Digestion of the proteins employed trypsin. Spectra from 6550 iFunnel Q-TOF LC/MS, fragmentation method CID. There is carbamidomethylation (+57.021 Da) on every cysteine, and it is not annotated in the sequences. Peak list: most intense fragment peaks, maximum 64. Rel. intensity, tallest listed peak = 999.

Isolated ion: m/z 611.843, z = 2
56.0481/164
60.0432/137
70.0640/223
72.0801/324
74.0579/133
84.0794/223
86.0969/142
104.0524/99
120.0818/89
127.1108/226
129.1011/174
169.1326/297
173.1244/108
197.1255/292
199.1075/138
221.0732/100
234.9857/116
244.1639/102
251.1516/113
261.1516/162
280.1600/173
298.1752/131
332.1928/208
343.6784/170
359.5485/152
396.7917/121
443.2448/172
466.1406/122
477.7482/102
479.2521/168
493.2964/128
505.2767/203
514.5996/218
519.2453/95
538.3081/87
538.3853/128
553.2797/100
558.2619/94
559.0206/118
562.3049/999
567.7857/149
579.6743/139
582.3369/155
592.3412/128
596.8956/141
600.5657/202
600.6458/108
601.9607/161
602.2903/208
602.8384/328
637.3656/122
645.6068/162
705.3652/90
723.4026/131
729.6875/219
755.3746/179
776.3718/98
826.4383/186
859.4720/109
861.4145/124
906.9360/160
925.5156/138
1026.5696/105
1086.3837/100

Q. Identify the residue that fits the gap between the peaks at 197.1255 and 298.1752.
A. That is a gap of 101.0497, so it matches threonine (T) (residue mass 101.0477).

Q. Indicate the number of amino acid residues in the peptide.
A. It has 12 residues.

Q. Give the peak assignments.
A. imm S 60.04 | imm P 70.06 | imm V 72.08 | imm K-NH3 84.08 | imm L/I 86.10 | imm F 120.08 | y1-H2O 129.10 | a2 169.13 | b2 197.13 | int(PT) 199.11 | y3 261.15 | b3-H2O 280.16 | b3 298.18 | y4 332.19 | y5 479.25 | y10-NH3++ 505.28 | y11++ 562.30 | y6 592.34 | prec-H2O++ 602.84 | y8 826.44 | y9 925.52 | y10 1026.57

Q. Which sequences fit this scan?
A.
#1 VPTVSFLFAGGK (0.99)

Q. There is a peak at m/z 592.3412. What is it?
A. That peak, m/z 592.3412, is y6: the last 6 residues (LFAGGK), charge 1+.

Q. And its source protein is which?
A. Aspartic proteinase nepenthesin-1 (L484_004280, W9QRT3, Morus notabilis), residues 424 to 435.

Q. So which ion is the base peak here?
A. Ion: y11++. m/z: 562.3049. Corresponds to the last 11 residues (PTVSFLFAGGK), charge 2+.

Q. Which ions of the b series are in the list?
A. b2 and b3.